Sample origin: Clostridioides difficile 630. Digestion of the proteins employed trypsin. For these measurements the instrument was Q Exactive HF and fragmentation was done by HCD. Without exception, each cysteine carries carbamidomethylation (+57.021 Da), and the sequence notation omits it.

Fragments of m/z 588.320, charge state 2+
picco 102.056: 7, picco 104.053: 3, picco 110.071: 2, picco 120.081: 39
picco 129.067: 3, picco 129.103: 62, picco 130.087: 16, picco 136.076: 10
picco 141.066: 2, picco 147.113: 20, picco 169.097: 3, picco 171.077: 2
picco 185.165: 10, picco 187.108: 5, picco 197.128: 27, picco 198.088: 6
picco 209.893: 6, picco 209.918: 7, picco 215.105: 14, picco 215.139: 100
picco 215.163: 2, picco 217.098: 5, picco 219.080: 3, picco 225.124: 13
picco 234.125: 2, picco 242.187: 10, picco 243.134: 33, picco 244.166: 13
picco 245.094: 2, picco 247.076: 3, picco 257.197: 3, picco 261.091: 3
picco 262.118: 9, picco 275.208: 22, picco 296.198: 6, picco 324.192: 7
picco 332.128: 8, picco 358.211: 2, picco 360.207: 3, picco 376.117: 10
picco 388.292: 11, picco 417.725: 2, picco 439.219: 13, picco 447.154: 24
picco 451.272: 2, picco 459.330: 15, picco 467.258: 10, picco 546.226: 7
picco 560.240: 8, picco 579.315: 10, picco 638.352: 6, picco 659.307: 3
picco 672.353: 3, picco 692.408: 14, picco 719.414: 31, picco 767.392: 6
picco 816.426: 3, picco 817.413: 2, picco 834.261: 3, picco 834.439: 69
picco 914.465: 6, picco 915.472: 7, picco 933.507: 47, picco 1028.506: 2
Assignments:
ion	m/z
y(1) +K	147.11
y(2) +K	275.21
y(3) +L	388.29
y(4) +A	459.33
y(6) +ME	719.41
y(6)++	360.21
y(7) +D	834.44
y(7)++	417.73
y(8) +V	933.51
y(8)++	467.26
b(2) +EL	243.13
y(1)-H2O	129.10
y(1)-NH3	130.09
y(2)-H2O	257.20
y(7)-H2O	816.43
y(7)-NH3	817.41
b(2)-H2O	225.12
b(3)-H2O	324.19
b(4)-H2O	439.22
a(1)	102.06
a(2)	215.14
prec-H2O++	579.32
internal-VD-CO	187.11
internal-VD	215.11
internal-DM-CO	219.08
internal-LK	242.19
internal-DM	247.08
internal-ME	261.09
internal-MEA	332.13
internal-DME	376.12
internal-DMEA	447.15
imm M	104.05
Proposed peptide: ELVDMEALKK
Confidence: high
Mods: none | Calculated monoisotopic mass: 1174.6268 Da | Matched intensity: 72% | Bond coverage: 7 of 9 | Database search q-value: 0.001 | From protein: Dihydroorotase (pyrC, Q18C47) | Residues: 133-142 | Measured neutral mass: 1174.625 Da | Residues the ladder does not order: E1-L2, M5-E6